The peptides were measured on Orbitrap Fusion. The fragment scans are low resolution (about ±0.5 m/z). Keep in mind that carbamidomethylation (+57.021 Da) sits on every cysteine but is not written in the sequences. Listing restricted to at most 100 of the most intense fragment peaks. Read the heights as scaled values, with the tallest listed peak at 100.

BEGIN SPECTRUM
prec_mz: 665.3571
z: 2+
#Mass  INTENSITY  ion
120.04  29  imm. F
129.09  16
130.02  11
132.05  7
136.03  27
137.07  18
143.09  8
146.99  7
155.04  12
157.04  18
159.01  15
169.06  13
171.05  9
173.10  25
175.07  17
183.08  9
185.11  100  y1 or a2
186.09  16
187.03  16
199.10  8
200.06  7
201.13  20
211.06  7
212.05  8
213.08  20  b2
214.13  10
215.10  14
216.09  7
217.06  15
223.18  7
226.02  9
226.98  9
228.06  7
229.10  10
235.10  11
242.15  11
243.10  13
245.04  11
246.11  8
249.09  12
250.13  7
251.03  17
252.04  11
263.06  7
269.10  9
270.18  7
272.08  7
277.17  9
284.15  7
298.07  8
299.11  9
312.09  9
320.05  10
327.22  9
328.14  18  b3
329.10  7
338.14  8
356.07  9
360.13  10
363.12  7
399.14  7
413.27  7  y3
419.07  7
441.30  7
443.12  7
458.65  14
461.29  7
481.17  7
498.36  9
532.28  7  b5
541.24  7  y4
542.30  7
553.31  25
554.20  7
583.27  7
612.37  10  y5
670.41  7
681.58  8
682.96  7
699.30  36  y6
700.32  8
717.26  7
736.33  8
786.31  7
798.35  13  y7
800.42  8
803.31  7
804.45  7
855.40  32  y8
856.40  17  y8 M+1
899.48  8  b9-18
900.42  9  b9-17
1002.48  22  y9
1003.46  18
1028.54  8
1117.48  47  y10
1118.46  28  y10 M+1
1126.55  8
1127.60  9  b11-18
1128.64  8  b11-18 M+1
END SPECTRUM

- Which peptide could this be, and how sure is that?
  {"LVDFGVSAQLDR[+10.0083]": "99%"}

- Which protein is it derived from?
  TRAF2 and NCK-interacting protein kinase (TNIK, Q9UKE5), residues 169 to 180 (not unique: other genes encoding it, 2).

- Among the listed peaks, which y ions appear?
  y3, y4, y5, y6, y7, y8, y9 and y10.